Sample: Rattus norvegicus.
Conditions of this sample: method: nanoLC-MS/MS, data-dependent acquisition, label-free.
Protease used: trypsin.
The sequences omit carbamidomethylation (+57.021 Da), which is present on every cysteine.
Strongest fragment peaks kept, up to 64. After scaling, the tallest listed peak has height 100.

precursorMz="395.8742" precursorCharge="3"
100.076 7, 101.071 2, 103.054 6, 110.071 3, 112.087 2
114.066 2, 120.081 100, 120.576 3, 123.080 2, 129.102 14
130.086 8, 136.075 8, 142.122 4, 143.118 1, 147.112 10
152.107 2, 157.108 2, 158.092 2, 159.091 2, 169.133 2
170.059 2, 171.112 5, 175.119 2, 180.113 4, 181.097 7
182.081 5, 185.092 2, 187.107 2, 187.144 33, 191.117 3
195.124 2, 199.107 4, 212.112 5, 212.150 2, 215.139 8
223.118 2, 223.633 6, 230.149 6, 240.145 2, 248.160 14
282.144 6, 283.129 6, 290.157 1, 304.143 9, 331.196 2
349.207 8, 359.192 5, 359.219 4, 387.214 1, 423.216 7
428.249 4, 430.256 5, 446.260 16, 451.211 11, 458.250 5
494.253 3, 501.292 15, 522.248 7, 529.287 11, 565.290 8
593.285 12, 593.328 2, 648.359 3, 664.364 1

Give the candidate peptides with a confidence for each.
1. RM[Oxidation]FAAFPTTK (confident)

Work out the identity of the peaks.
112.087 (Imm-R-NH3) | 120.081 (Imm-F) | 129.102 (y1-H2O) | 130.086 (y1-NH3) | 147.112 (y1) | 171.112 (int(PT-CO)) | 181.097 (int(PT-H2O)) | 199.107 (int(PT)) | 223.633 (y4(2+)) | 230.149 (y2-H2O) | 240.145 (b2-CH4SO) | 248.160 (y2) | 304.143 (b2) | 331.196 (y3-H2O) | 349.207 (y3) | 387.214 (b3-CH4SO) | 423.216 (a3) | 428.249 (y4-H2O) | 446.260 (y4) | 451.211 (b3) | 458.250 (b4-CH4SO) | 494.253 (a4) | 522.248 (b4) | 529.287 (b5-CH4SO) | 565.290 (a5) | 593.285 (b5) | 593.328 (y5) | 664.364 (y6)